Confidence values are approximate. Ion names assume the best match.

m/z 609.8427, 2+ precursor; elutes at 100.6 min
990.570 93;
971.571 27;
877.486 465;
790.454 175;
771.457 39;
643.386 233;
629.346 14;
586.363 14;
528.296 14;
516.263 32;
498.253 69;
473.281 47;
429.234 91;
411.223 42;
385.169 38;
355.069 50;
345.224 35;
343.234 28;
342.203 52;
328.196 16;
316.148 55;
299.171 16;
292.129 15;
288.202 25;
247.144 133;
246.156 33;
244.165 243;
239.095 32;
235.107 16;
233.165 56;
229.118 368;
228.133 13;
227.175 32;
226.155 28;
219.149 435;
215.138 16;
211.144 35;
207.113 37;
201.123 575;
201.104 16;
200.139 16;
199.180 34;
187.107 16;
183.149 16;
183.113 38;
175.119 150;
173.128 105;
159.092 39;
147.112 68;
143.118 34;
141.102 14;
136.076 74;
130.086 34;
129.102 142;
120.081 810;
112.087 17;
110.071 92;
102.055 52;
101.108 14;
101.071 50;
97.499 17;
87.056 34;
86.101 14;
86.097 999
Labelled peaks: 175.119 -> y1; 246.156 -> y2; 345.224 -> y3; 473.281 -> y4; 586.363 -> y5; 643.386 -> y6; 790.454 -> y7; 877.486 -> y8; 990.570 -> y9; 229.118 -> b2; 342.203 -> b3; 429.234 -> b4; 328.196 -> y3-NH3; 411.223 -> b4-H2O; 201.123 -> a2; 199.180 -> internal-LI-CO; 200.139 -> internal-QV-CO; 207.113 -> internal-SF-CO; 227.175 -> internal-LI; 228.133 -> internal-QV; 235.107 -> internal-SF; 292.129 -> internal-SFG; 299.171 -> internal-GLQ; 86.097 -> imm L/I; 101.071 -> imm Q; 112.087 -> imm R-NH3; 120.081 -> imm F
Putative peptide: DLISFGLQVAR
Confidence: 0.99
Elemental formula: C55H91N15O16
Monoisotopic mass: 1217.6768 Da
Share of listed intensity explained: 67%
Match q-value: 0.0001
Organism: Homo sapiens
Neutral mass: 1217.671 Da

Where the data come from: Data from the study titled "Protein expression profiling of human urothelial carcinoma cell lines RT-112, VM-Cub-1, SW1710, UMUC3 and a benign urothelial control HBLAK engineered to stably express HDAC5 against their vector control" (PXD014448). Origin (species): Homo sapiens. The study examines how stable lentiviral overexpression of HDAC5 changes the proteome of four urothelial carcinoma cell lines (RT112, VM-Cub-1, SW1710, UM-UC-3), each compared with its vector-only control. A benign immortalized urothelial cell line (HBLAK) with vector only was included as a non-cancerous reference. Experimental condition: strain: HBLAK; material: cultured cells; genotype: empty vector control; health: benign urothelial; medium: CnT-Prime epithelial culture medium. Protease: trypsin. Mass spectrometer: Q Exactive. Fragmentation method: HCD.